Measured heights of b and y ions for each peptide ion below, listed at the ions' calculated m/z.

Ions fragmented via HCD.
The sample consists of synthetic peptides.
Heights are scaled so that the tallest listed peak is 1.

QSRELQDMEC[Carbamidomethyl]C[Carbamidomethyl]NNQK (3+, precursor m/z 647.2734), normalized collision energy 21
* 147.113 0.11 y1
* 275.171 0.09 y2
* 332.148 0.04 y5++
* 371.696 0.21 b6++
* 372.199 0.04 b3
* 389.214 0.08 y3
* 412.163 0.30 y6++
* 429.209 0.54 b7++
* 476.684 0.25 y7++
* 494.729 0.36 b8++
* 503.257 0.18 y4
* 542.204 0.19 y8++
* 559.251 0.71 b9++
* 599.718 0.09 y9++
* 614.326 0.15 b5
* 639.266 0.24 b10++
* 663.288 0.51 y5
* 663.747 0.05 y10++
* 742.384 0.17 b6
* 776.303 0.10 b12++
* 823.319 1.00 y6
* 833.324 0.11 b13++
* 857.411 0.33 b7
* 897.354 0.16 b14++
* 952.361 0.59 y7
* 988.452 0.23 b8
* 1083.402 0.12 y8
* 1117.494 0.19 b9
* 1198.429 0.17 y9

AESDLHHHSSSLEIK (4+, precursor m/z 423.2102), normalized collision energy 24
* 147.113 0.11 y1
* 201.087 0.17 b2
* 260.197 0.29 y2
* 338.818 0.02 b9+++
* 389.239 0.02 y3
* 392.204 0.03 y10+++
* 403.146 0.02 b4
* 429.898 0.16 y11+++
* 450.743 0.07 y8++
* 464.207 0.01 b8++
* 468.241 0.04 y12+++
* 497.251 1.00 y13+++
* 502.324 0.03 y4
* 515.243 0.02 b14+++
* 519.272 0.13 y9++
* 540.266 0.26 y14+++
* 587.802 0.11 y10++
* 589.356 0.06 y5
* 594.755 0.04 b11++
* 644.344 0.05 y11++
* 651.297 0.02 b12++
* 676.388 0.07 y6
* 701.857 0.05 y12++
* 715.818 0.03 b13++
* 745.373 0.03 y13++
* 763.420 0.07 y7
* 900.479 0.02 y8

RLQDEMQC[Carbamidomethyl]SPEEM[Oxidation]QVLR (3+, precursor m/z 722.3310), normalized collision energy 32
* 175.119 0.23 y1
* 288.203 0.16 y2
* 321.664 0.05 b5++
* 387.184 0.04 b6++
* 387.271 0.09 y3
* 398.251 0.13 b3
* 451.213 0.04 b7++
* 509.255 0.70 y8++
* 513.278 0.33 b4
* 515.330 0.11 y4
* 531.229 0.10 b8++
* 552.771 0.05 y9++
* 642.321 1.00 b5
* 662.365 0.10 y5
* 687.792 0.04 b11++
* 773.361 0.83 b6
* 791.408 0.23 y6
* 901.420 0.58 b7
* 920.451 0.18 y7
* 1017.503 0.98 y8
* 1061.450 0.15 b8
* 1104.535 0.22 y9
* 1148.482 0.34 b9
* 1264.566 0.13 y10

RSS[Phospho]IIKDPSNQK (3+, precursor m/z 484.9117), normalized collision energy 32
* 147.113 0.10 y1
* 195.111 0.01 y3++
* 244.140 0.07 b2
* 275.171 0.03 y2
* 287.153 0.19 y5++
* 344.667 0.03 y6++
* 389.214 0.07 y3
* 408.714 0.13 y7++
* 411.139 0.02 b3
* 440.718 0.10 b7++
* 465.256 0.01 y8++
* 476.246 0.15 y4
* 524.223 0.03 b4
* 532.760 0.04 b9++
* 573.299 1.00 y5
* 589.782 0.03 b10++
* 637.307 0.17 b5
* 688.326 0.33 y6
* 765.402 0.03 b6
* 816.421 0.16 y7
* 880.429 0.03 b7